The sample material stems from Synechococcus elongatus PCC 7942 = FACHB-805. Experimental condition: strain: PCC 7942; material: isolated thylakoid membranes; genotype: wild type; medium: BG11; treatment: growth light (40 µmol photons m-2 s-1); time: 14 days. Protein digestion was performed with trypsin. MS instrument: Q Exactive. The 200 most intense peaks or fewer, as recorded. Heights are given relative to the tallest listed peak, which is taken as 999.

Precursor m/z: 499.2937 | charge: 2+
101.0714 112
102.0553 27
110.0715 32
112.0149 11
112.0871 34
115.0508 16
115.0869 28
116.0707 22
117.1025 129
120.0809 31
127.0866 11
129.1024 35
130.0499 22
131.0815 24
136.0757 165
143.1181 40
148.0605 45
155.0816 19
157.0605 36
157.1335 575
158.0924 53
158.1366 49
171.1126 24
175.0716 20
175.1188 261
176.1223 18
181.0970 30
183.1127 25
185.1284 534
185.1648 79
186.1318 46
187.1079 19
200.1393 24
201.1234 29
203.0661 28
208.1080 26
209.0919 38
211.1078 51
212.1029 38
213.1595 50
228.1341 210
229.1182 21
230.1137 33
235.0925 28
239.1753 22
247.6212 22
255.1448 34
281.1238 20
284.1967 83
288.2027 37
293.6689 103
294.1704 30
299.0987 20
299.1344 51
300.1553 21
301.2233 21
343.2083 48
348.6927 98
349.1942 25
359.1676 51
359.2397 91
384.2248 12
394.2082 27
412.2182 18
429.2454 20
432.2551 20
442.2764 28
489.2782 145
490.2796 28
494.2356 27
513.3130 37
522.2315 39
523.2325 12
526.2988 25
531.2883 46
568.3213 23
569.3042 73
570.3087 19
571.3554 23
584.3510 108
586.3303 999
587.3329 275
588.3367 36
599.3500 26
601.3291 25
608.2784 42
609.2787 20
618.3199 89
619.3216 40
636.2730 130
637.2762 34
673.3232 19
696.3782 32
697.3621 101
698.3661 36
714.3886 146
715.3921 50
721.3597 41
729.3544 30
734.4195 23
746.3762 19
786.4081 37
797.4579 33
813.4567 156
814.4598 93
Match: AIVQPGGSLR
ID confidence: firm
Other possibilities: none found
Elemental formula: C43H76N14O13
Monoisotopic mass: 996.5716 Da
Precursor error: +1.2 ppm
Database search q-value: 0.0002
Observed mass: 996.573 Da
Order not fixed by the main ion series: A1-I2, G7-S8
Matched peaks: 101.0714 -> immonium Q; 112.0871 -> immonium R-NH3; 115.0508 -> GG internal; 127.0866 -> PG-CO internal; 155.0816 -> PG internal; 157.1335 -> a2; 158.0924 -> y1-NH3; 158.1366 -> a2 13C; 175.1188 -> y1; 176.1223 -> y1 13C; 183.1127 -> SL-H2O internal; 185.1284 -> b2; 185.1648 -> IV-CO internal; 186.1318 -> b2 13C; 200.1393 -> VQ-CO internal; 201.1234 -> SL internal; 212.1029 -> PGG internal; 213.1595 -> IV internal; 228.1341 -> VQ internal; 284.1967 -> b3; 288.2027 -> y2; 293.6689 -> y6++; 294.1704 -> y6++ 13C; 299.1344 -> PGGS internal; 348.6927 -> y7-H2O++; 349.1942 -> y7-H2O++ 13C; 412.2182 -> PGGSL internal; 432.2551 -> y4; 489.2782 -> y5; 490.2796 -> y5 13C; 568.3213 -> y6-H2O; 569.3042 -> y6-NH3; 570.3087 -> y6-NH3 13C; 586.3303 -> y6; 587.3329 -> y6 13C; 588.3367 -> y6 13C2; 696.3782 -> y7-H2O; 697.3621 -> y7-NH3; 698.3661 -> y7-NH3 13C; 714.3886 -> y7; 715.3921 -> y7 13C; 813.4567 -> y8; 814.4598 -> y8 13C